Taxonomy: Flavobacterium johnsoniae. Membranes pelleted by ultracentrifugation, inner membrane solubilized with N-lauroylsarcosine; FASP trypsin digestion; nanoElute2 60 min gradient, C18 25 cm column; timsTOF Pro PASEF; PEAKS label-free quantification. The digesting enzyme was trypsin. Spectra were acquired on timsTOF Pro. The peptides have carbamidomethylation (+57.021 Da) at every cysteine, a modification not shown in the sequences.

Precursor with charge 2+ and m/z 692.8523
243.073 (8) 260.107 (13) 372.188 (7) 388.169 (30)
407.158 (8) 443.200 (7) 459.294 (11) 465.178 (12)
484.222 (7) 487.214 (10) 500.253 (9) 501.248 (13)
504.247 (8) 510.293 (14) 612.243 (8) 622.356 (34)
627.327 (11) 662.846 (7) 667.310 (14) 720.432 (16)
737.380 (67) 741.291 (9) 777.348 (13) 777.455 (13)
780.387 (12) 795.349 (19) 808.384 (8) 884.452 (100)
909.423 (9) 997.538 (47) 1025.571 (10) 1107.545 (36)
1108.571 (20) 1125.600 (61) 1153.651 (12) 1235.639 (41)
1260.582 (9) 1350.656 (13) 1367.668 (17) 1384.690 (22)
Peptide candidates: {"MQQLFDYQIAK": 0.99}
Molecular formula: C63H97N15O18S
Calculated monoisotopic mass: 1383.6857 Da
Matched intensity: 63%
Bond coverage: 7 of 10
Observed mass: 1383.690 Da
Order not shown by the fragments: Q8-K11
Peak labels: b2 = 260.107 | b3 = 388.169 | int DYQ = 407.158 | y4 = 459.294 | b4-NH3 = 484.222 | b4 = 501.248 | int QLFD = 504.247 | y5 = 622.356 | y10^2 = 627.327 | y6 = 737.380 | y7 = 884.452 | y8 = 997.538 | y9-NH3 = 1108.571 | y9 = 1125.600 | y10-H2O = 1235.639 | prec = 1384.690